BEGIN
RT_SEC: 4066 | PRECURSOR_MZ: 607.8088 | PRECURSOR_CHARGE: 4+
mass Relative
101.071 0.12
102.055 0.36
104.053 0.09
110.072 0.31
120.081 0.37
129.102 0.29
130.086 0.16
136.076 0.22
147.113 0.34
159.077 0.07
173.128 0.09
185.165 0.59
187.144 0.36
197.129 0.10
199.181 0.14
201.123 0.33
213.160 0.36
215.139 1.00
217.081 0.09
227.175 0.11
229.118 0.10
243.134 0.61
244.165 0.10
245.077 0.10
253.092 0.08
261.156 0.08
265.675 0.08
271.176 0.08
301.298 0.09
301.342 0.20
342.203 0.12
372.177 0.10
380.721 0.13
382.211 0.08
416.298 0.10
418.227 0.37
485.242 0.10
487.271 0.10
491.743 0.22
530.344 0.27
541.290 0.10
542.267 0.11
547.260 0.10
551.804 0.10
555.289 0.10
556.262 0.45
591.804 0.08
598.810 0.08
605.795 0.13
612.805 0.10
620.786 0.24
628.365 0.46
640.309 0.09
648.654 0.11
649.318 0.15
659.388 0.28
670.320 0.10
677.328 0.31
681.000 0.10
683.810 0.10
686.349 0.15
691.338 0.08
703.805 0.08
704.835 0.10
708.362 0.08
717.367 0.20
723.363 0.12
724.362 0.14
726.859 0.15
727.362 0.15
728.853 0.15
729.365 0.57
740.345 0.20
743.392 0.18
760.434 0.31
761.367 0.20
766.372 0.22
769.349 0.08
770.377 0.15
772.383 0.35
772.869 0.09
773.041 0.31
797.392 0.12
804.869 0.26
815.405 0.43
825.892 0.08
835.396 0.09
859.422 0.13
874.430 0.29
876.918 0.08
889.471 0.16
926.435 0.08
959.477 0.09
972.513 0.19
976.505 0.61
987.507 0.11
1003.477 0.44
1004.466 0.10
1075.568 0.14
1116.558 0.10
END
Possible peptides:
1) LEELSRIMHDEVSETENIRK	99%
Monoisotopic mass: 2427.2064 Da | Mass error: -0.1 ppm | Matched intensity: 44% | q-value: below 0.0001
Identified fragments:
102.055 → immonium E
104.053 → immonium M
110.072 → immonium H
129.102 → y1-H2O
130.086 → y1-NH3
147.113 → y1
215.139 → a2
243.134 → b2
265.675 → y4++
372.177 → b3
380.721 → y6++
416.298 → y3
530.344 → y4
555.289 → b9++
612.805 → b10++
648.654 → y16+++
659.388 → y5
677.328 → b11++
686.349 → y17+++
726.859 → b12++
727.362 → b12++ isotope
728.853 → y12++
729.365 → y18+++
743.392 → y6-NH3
760.434 → y6
761.367 → b19+++
770.377 → b13++
772.383 → y19+++
825.892 → b14-H2O++
876.918 → b15-NH3++
889.471 → y7
959.477 → y8-NH3
972.513 → b8
976.505 → y8
1075.568 → y9

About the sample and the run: The sample was prepared from Mus musculus. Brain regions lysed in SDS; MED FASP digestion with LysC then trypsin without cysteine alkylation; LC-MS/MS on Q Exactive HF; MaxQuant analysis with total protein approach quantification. Digestion was done with trypsin. Instrument: Q Exactive HF (fragmentation by HCD).